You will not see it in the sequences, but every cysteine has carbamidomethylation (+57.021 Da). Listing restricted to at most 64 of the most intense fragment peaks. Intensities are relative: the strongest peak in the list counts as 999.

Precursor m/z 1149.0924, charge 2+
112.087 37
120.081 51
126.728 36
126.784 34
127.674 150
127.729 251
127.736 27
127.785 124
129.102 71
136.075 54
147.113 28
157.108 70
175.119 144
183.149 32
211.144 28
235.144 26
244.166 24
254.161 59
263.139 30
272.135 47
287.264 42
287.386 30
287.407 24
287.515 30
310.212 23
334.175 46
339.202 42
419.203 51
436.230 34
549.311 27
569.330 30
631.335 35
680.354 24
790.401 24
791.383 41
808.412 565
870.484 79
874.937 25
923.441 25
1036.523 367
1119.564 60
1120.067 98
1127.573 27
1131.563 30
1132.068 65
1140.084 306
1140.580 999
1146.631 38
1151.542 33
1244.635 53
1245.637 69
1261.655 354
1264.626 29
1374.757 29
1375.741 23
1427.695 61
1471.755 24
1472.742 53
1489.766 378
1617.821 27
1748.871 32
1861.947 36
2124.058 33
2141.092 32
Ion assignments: 112.087 is imm(R-NH3), 120.081 is imm(F), 136.075 is imm(Y), 157.108 is y1-H2O+, 175.119 is y1+, 254.161 is b2+, 272.135 is y2-NH3+, 310.212 is internal-PVL, 419.203 is y3-NH3+, 436.230 is y3+, 549.311 is y4+, 631.335 is b10++, 680.354 is y5+, 791.383 is y6-NH3+, 808.412 is y6+, 870.484 is b7+, 874.937 is b14++, 923.441 is y7+, 1036.523 is y8+, 1140.084 is prec-H2O++, 1140.580 is prec-NH3++, 1146.631 is b9+, 1151.542 is y9+, 1244.635 is b10-NH3+, 1245.637 is b10-NH3+ isotope, 1261.655 is b10+, 1264.626 is y10+, 1427.695 is y11+, 1471.755 is b12-H2O+, 1472.742 is b12-NH3+, 1489.766 is b12+, 1617.821 is b13+, 1748.871 is b14+, 1861.947 is b15+, 2124.058 is y17-NH3+, 2141.092 is y17+
Top candidate: RPVLFQEYLDIDQMIFNR (99%)
PTMs: none; Molecular formula: C105H161N27O29S; Monoisotopic mass: 2296.1674 Da; Bonds covered: 12 of 17; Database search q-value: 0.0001; Protein match: Amine oxidase [copper-containing] 3 (AOC3, Q16853); Protein positions: 169-186; Protein's organism: Homo sapiens; Order not shown by the fragments: V3-E7, F16-N17

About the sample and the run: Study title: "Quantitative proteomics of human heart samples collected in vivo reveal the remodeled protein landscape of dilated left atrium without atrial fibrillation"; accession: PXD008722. The analysed material came from Homo sapiens. Sample details: material: right atrium biopsy; clinical group: mitral valve regurgitation; fraction: 5. Cleavage enzyme: trypsin. MS2 spectra: HCD, acquired on Q Exactive.